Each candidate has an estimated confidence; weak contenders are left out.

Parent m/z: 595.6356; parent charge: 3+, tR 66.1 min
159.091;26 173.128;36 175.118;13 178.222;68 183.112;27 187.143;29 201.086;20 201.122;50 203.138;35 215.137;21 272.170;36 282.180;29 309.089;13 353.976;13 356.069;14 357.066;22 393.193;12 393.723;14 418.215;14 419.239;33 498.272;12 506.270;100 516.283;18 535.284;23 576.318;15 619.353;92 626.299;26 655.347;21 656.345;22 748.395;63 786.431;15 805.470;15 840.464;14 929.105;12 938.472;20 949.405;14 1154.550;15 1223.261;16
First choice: VTVFSPSEW[Trp->Kynurenin]ELSFPR - probable, 90%
PTMs: oxidation to kynurenine on W9 | Molecular formula: C83H121N19O25 | Monoisotopic mass: 1783.8781 Da | Intensity explained: 56% | From protein: Geranylgeranyl reductase (MSMEI_0998, I7G7T9) | Position in protein: 74-88 | Protein's organism: Mycolicibacterium smegmatis | Order taken from the database: V1-T2, V3-S5, S7-E8
Identified fragments: 175.118 (y1 +R); 272.170 (y2 +P); 419.239 (y3 +F); 506.270 (y4 +S); 619.353 (y5 +L); 748.395 (y6 +E); 938.472 (y7 +W[Trp->Kynurenin]); 1154.550 (y9 +SE); 626.299 (y10++ +P); 201.122 (b2 +VT); 183.112 (b2-H2O); 282.180 (b3-H2O); 516.283 (b5-H2O); 173.128 (a2); 159.091 (W immonium)

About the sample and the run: The sample was obtained from Mycolicibacterium smegmatis. Recorded for this sample: material: cells; genotype: CarD-FLAG; treatment: anhydrotetracycline induction; dose: 1 ng/mL anhydrotetracycline; time: stationary phase (24 h); medium: Middlebrook 7H9 with 0.2% glycerol and 0.05% Tween 80; extract: anti-FLAG immunoprecipitation eluate. Cleavage enzyme: trypsin. Note that the data were acquired on Orbitrap Fusion Lumos with HCD fragmentation.